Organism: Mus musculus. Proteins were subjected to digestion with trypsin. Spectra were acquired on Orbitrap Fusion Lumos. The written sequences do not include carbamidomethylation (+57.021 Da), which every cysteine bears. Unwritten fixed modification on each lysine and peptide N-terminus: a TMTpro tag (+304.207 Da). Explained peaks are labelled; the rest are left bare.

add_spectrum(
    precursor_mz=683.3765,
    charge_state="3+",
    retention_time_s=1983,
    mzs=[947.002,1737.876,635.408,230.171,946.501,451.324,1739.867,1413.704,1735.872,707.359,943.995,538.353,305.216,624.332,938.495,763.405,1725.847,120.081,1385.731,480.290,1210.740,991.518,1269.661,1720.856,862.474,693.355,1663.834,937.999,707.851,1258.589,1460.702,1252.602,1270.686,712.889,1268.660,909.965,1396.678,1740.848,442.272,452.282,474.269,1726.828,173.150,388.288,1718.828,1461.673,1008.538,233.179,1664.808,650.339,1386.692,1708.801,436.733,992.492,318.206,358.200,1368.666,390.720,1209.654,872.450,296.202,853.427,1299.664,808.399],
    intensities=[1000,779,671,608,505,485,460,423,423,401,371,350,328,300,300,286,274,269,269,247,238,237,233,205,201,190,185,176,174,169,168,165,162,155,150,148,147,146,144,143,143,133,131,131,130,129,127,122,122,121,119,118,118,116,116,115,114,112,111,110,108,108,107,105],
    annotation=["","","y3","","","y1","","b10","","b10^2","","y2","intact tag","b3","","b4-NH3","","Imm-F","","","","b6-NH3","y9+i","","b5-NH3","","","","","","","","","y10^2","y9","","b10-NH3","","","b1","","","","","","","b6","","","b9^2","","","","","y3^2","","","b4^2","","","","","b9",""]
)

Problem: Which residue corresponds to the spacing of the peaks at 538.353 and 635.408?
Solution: Observed difference: 97.055. Matching residue: proline (P). Residue mass: 97.053.

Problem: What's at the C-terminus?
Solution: Residue: lysine (K).

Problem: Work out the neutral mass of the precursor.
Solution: Mass (neutral) 2047.108 Da, computed as (m/z − 1.00728) × 3.

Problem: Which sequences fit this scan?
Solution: FGDRVEFSGNPSK - firm, 99%

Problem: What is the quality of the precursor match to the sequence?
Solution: The calculated value is m/z 683.3734, and the resulting error is +4.5 ppm.

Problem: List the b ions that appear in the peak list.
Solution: b1, b3, b4, b6, b9 and b10.